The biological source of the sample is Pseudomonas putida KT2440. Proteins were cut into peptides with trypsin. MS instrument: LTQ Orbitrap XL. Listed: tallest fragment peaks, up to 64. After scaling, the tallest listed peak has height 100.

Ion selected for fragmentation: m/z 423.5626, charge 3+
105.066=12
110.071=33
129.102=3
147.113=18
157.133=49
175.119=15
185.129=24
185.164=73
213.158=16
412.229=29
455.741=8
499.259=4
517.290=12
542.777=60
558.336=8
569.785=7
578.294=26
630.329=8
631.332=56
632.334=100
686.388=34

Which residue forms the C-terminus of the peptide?
Arginine, symbol R.

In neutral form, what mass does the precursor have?
1267.666 Da [(m/z − 1.00728) × 3].

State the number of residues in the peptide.
It contains 12 residues.

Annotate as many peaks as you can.
y1 +R 175.119; y5 558.336; y6 +Q 686.388; y7++ +H 412.229; y8++ +S 455.741; y9++ +S 499.259; y10++ +S 542.777; y11++ +A 578.294; b2 +LA 185.129; y11-NH3++ 569.785; a2 157.133; imm H 110.071

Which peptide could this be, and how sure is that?
LASSSHQQALAR (prob. 0.99)

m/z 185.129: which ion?
The peak at m/z 185.129 is assigned to b2, which represents the first 2 residues (LA), charge 1+.

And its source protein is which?
N-acetylmuramoyl-L-alanine amidase AmiC (amiC, Q88DD0), residues 380 to 391.

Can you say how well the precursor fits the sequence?
+2.1 ppm, based on a calculated m/z of 423.5617.